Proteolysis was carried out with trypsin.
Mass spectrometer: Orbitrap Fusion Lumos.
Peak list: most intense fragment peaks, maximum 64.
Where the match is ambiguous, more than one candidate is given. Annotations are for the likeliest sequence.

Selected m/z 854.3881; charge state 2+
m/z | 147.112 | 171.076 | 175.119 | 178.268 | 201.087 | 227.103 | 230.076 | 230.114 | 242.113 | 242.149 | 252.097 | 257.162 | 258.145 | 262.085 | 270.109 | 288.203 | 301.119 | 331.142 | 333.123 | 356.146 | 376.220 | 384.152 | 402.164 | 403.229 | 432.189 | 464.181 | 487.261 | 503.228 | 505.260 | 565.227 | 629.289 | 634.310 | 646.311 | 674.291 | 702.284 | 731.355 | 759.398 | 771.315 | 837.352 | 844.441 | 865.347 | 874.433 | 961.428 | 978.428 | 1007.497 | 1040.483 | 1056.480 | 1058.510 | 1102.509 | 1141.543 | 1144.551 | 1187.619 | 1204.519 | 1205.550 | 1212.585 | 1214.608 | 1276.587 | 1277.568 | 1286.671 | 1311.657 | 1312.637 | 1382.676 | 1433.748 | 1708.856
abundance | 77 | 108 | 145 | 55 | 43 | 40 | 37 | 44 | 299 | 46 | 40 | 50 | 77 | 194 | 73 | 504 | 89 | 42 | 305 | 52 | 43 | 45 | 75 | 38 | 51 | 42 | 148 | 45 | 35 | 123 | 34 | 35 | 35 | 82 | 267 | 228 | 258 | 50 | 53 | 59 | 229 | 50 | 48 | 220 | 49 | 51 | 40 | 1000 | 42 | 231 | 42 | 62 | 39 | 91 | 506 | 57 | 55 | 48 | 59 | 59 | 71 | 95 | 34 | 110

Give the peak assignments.
175.119 y1, 288.203 y2, 403.229 y3, 646.311 y5, 759.398 y6, 874.433 y7, 1058.510 y9, 1205.550 y10, 1276.587 y11, 262.085 b2, 333.123 b3, 432.189 b4, 503.228 b5, 629.289 y5-NH3, 1141.543 y10-CH4SO, 1212.585 y11-CH4SO, 1311.657 y12-CH4SO, 242.149 internal-AVA, 331.142 internal-C(cam)AV

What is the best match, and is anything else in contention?
1. TC(cam)AVAM(ox)PSDLNEDIR: confident, 99%

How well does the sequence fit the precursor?
The error is +0.7 ppm, given a calculated m/z of 854.3875.